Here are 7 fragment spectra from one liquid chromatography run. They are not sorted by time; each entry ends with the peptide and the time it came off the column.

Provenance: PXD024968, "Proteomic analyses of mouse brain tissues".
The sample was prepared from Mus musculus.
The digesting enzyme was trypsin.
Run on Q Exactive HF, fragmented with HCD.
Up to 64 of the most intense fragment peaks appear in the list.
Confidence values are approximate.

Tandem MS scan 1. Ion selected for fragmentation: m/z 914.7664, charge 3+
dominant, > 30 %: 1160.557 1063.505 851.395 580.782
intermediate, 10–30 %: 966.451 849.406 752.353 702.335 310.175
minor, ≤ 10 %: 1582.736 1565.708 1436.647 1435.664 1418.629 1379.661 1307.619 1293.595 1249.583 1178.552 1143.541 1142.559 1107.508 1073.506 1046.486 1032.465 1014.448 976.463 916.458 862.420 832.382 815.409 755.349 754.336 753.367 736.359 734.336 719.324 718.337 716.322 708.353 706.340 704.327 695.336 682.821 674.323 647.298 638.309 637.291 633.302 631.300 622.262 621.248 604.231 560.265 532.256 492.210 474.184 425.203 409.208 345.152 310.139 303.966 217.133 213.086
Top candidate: FSQEEIKNMWAAFPPDVGGNVDYK
ID confidence: almost certain, 99%
Also possible: none
Ions assigned:
213.09 int. PD
310.14 int. PPD
310.18 y2
345.15 b3-H2O
409.21 int. PPDV
425.20 y3
474.18 int. SQEE
492.21 b4
532.26 y10++
560.27 int. KNMW
580.78 y11++
604.23 b5-NH3
621.25 b5
638.31 y5
647.30 b10++
682.82 b11++
695.34 y6
706.34 a6
716.32 b6-H2O
718.34 b12++
734.34 b6
752.35 y7
862.42 b7
966.45 y9
976.46 b8
1046.49 y10-NH3
1063.51 y10
1107.51 b9
1142.56 y11-H2O
1143.54 y11-NH3
1160.56 y11
1293.60 b10
1307.62 y12
1418.63 b12-NH3
1435.66 b12
1565.71 b13-NH3
1582.74 b13
Elution time: 77.6 minutes

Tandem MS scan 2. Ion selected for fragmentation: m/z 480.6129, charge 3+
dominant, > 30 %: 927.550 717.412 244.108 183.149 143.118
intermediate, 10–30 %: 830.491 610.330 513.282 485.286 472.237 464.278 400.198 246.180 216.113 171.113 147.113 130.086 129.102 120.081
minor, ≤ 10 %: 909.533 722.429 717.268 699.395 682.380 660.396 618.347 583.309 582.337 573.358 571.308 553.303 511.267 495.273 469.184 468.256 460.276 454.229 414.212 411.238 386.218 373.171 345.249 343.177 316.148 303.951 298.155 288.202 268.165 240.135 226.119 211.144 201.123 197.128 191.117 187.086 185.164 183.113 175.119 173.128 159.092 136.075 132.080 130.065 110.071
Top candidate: GIGWVPIGSLDVVK
ID confidence: almost certain, 99%
Also possible: none
Ions assigned:
129.10 y1-H2O
130.09 y1-NH3
143.12 a2
147.11 y1
159.09 imm. W
171.11 b2
173.13 y3++
183.11 int. SL-H2O
183.15 int. PI-CO
197.13 int. VP
201.12 int. SL
211.14 int. PI
216.11 int. GW-CO
244.11 int. GW
246.18 y2
268.17 int. PIG
316.15 int. SLD
343.18 int. GWV
345.25 y3
373.17 int. GSLD
386.22 a4
414.21 b4
460.28 y4
464.28 y9++
485.29 a5
495.27 b5-H2O
513.28 b5
573.36 y5
582.34 a6
583.31 int. PIGSLD
610.33 b6
660.40 y6
699.40 y7-H2O
717.41 y7
830.49 y8
909.53 y9-H2O
927.55 y9
Elution time: 79.5 minutes

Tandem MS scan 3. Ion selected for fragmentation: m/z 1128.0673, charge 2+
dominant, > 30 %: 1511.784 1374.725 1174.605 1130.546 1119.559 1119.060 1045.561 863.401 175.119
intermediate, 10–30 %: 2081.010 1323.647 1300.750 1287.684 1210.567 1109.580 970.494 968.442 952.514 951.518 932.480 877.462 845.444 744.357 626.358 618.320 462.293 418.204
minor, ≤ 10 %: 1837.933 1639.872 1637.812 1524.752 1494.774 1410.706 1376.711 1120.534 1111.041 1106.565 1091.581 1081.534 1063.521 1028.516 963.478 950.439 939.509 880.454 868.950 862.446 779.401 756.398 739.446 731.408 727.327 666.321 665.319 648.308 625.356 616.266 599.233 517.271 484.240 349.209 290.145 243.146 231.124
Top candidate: VTDADNKHSLELSNLTVQDR
ID confidence: almost certain, 99%
Also possible: none
Ions assigned:
175.12 y1
243.15 int. NK
290.15 y2
418.20 y3
517.27 y4
599.23 b6-NH3
616.27 b6
618.32 y5
727.33 b7-NH3
731.41 y6
744.36 b7
756.40 y13++
845.44 y7
863.40 b8-H2O
868.95 y15-NH3++
877.46 y15++
932.48 y8
950.44 b9-H2O
968.44 b9
970.49 y17++
1045.56 y9
1063.52 b10-H2O
1081.53 b10
1119.06 p-H2O++
1119.56 p-NH3++
1174.61 y10
1210.57 b11
1287.68 y11
1323.65 b12
1374.73 y12
1494.77 y13-NH3
1511.78 y13
1637.81 b15
1639.87 y14
1837.93 b17
2081.01 b19
Elution time: 40.1 minutes

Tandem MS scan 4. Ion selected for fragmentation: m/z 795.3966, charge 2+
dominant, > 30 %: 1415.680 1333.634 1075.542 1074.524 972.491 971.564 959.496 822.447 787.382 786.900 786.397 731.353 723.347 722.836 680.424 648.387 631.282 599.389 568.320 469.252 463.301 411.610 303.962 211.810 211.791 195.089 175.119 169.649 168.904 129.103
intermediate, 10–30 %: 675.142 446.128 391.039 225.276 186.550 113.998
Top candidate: KQC[+57.0215]VDHYNEIKR
ID confidence: almost certain, 99%
Also possible: none
Ions assigned:
175.12 y1
631.28 b5
722.84 y11-NH3++
731.35 y11++
786.40 p-H2O++
786.90 p-H2O++ iso1
822.45 y6
959.50 y7
1074.52 y8
1333.63 y10
1415.68 b11
Elution time: 11.4 minutes

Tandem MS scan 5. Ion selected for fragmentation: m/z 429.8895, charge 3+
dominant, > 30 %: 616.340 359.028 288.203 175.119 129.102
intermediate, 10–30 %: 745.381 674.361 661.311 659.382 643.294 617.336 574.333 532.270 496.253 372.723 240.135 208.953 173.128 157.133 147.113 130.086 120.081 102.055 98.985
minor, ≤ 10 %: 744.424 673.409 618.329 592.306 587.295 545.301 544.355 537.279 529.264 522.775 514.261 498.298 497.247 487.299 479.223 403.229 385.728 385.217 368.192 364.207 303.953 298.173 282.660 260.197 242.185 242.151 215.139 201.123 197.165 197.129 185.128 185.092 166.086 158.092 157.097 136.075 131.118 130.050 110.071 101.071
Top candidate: EKQQLEEDLR
ID confidence: almost certain, 99%
Also possible: none
Ions assigned:
101.07 imm. Q
102.06 a1
158.09 y1-NH3
175.12 y1
185.09 b3-NH3++
240.14 b2-H2O
288.20 y2
368.19 b3-H2O
385.22 y3-H2O
403.23 y3
496.25 b4-H2O
514.26 b4
532.27 y4
661.31 y5
Elution time: 22.4 minutes

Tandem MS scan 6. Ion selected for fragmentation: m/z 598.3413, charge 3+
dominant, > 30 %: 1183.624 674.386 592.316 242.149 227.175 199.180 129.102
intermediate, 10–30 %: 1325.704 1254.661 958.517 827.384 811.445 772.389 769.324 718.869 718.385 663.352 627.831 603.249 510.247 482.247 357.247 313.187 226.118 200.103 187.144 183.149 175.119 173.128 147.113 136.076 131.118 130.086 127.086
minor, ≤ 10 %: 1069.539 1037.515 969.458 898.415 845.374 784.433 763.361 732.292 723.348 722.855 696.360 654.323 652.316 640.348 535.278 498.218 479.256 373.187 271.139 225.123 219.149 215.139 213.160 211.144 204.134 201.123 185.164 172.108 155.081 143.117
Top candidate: LLLQAAPQFHPGYPLK
ID confidence: almost certain, 99%
Also possible: none
Ions assigned:
127.09 int. PG-CO
129.10 y1-H2O
130.09 y1-NH3
136.08 imm. Y
147.11 y1
155.08 int. PG
172.11 int. QA-CO
183.15 int. PL-CO
199.18 a2
200.10 int. QA
211.14 int. PL
226.12 int. PQ
227.18 b2
242.15 int. LQ
271.14 int. QAA
313.19 int. LQA
357.25 y3
373.19 int. PQF
510.25 int. PQFH
535.28 y9-NH3++
592.32 y10++
627.83 y11++
663.35 y12++
674.39 y6
718.87 y13-NH3++
811.45 y7
958.52 y8
1069.54 y9-NH3
1183.62 y10
1254.66 y11
1325.70 y12
Elution time: 62.1 minutes

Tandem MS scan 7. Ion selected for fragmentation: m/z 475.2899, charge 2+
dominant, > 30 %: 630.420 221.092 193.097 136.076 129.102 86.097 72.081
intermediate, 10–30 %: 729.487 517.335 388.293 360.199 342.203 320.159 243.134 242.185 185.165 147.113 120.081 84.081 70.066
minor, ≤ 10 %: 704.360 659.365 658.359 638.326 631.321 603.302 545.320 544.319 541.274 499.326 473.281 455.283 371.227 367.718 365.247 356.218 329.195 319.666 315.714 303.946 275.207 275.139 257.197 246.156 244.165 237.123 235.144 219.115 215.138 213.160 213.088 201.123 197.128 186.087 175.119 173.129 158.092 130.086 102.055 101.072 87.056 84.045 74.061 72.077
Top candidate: GYVIELKK
ID confidence: almost certain, 99%
Also possible: none
Ions assigned:
72.08 imm. V
84.05 imm. E-H2O
84.08 imm. K-NH3
86.10 imm. L/I
102.06 imm. E
129.10 y1-H2O
130.09 y1-NH3
136.08 imm. Y
147.11 y1
185.17 int. VI-CO
193.10 a2
213.16 int. VI
215.14 int. IE-CO
221.09 b2
242.19 int. LK
243.13 int. IE
257.20 y2-H2O
275.21 y2
315.71 y5++
320.16 b3
342.20 int. VIE
356.22 int. IEL
365.25 y6++
371.23 int. ELK
388.29 y3
455.28 int. VIEL
499.33 y4-H2O
517.34 y4
630.42 y5
729.49 y6
Elution time: 30.9 minutes